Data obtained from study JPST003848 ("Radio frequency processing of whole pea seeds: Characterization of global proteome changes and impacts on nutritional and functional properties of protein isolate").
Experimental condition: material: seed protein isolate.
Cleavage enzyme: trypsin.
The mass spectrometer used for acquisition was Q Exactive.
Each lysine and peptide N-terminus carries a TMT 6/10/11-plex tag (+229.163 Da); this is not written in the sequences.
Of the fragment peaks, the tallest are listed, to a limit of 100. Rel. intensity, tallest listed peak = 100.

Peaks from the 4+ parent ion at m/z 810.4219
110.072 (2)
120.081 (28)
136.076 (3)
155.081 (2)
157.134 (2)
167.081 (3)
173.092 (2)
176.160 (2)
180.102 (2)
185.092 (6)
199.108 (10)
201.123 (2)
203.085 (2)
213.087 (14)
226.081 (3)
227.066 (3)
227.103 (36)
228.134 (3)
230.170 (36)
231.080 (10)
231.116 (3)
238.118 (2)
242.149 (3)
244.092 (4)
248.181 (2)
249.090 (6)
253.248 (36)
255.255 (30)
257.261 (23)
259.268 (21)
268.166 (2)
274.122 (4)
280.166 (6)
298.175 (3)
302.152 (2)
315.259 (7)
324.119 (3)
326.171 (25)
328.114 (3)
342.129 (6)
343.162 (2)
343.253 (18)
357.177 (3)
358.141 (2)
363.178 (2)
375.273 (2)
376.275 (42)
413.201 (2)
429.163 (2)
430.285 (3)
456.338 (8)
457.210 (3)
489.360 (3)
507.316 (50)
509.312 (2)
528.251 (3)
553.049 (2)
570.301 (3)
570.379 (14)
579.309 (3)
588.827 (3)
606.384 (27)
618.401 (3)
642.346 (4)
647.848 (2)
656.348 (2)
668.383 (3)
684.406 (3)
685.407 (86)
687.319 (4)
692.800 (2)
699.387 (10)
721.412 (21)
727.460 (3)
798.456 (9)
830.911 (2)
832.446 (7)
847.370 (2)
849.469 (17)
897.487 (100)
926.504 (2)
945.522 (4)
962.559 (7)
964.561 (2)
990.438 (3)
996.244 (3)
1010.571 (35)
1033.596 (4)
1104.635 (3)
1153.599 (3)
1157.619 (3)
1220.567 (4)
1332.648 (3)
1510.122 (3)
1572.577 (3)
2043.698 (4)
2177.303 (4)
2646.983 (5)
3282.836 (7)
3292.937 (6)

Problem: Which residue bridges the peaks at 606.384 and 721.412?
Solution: Peak-to-peak difference 115.028; matches aspartate (D), residue mass 115.027.

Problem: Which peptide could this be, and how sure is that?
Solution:
- ILNDPDLM(ox)TAFSDPEVMAALQDVMK, firm

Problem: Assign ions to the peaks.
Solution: 120.081: immonium F; 155.081: internal-TA-H2O; 173.092: internal-TA; 185.092: internal-DP-CO; 199.108: internal-PE-CO; 203.085: internal-MA; 213.087: internal-DP; 227.103: internal-PE; 228.134: internal-LN; 230.170: whole tag; 231.080: internal-M(ox)T-H2O; 231.116: internal-VM; 242.149: internal-LQ; 244.092: internal-QD; 249.090: internal-M(ox)T; 274.122: internal-MAA; 302.152: internal-VMA; 315.259: a1; 324.119: internal-DPE-H2O; 326.171: internal-PDL; 328.114: internal-DPD; 342.129: internal-DPE; 343.162: internal-LND; 343.253: b1; 357.177: internal-LQD; 376.275: y1; 429.163: internal-SDPE; 456.338: b2; 457.210: internal-PEVM; 507.316: y2; 528.251: internal-PEVMA; 570.379: b3; 606.384: y3; 668.383: b4-NH3; 685.407: b4; 721.412: y4; 832.446: y5-NH3; 849.469: y5; 897.487: b6; 945.522: y6-NH3; 962.559: y6; 1010.571: b7; 1033.596: y7; 1104.635: y8

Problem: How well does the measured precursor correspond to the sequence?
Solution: Using the theoretical m/z of 810.4167, one obtains an error of +6.4 ppm.

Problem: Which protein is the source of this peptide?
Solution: STI1 domain-containing protein (KIW84_042089, A0A9D4XES0, Pisum sativum), residues 388 to 412.

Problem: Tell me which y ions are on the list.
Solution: y1, y2, y3, y4, y5, y6, y7 and y8.